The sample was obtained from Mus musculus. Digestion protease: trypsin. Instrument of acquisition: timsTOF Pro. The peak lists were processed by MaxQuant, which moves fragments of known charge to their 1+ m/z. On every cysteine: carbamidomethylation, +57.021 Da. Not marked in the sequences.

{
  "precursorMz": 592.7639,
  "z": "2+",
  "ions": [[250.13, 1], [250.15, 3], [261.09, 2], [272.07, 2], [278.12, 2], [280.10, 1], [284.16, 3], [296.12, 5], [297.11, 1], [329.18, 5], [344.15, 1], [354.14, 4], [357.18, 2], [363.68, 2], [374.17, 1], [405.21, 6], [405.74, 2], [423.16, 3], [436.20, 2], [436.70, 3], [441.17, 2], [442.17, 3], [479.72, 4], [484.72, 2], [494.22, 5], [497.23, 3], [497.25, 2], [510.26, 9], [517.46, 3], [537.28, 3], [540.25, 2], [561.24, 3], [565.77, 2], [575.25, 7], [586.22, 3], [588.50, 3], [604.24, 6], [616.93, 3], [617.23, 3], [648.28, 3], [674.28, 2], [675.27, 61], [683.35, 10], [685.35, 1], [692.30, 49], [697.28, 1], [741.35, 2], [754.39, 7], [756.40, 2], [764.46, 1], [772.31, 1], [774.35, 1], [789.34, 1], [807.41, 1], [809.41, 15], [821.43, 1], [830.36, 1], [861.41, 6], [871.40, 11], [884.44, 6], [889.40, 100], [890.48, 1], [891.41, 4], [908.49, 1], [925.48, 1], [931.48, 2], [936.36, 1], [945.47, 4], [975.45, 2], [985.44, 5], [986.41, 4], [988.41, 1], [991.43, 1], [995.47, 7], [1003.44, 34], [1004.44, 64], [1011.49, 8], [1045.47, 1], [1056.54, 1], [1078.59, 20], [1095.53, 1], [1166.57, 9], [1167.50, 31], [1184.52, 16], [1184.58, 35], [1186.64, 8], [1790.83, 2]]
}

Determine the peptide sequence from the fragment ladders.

Precursor m/z 592.7639 at 2+ works out to 1183.513 Da neutral mass.

From the N-terminus, the b series, with one proton (1.007) as its origin:
b 354.14: +353.13 = an open gap
b 441.17: +87.03 = S
b 604.24: +163.07 = Y
b 675.27: +71.03 = A
b 889.40: +214.13 = maybe L/I + T; order not shown
b 1003.44: +114.04 = N
MH+ minus water minus the last b ion: 163.07 = Y

Partial sequence: [353.13]SYA[214.13]NY.

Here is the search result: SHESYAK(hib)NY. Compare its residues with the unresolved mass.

Gap 353.13 -> SHE (353.134)
Gap 214.13 -> K(hib) (214.132)
Calculated mass 1183.515 Da; observed 1183.513 Da.

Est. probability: 0.90
Explained peaks: 296.12 (y2), 354.14 (b3), 423.16 (b4-18), 436.20 (b7-18^2), 441.17 (b4), 510.26 (y3), 540.25 (y8-18^2), 586.22 (b5-18), 604.24 (b5), 675.27 (b6), 861.41 (a7), 871.40 (b7-18), 889.40 (b7), 975.45 (a8), 985.44 (b8-18), 986.41 (b8-17), 1003.44 (b8), 1184.52 (precursor)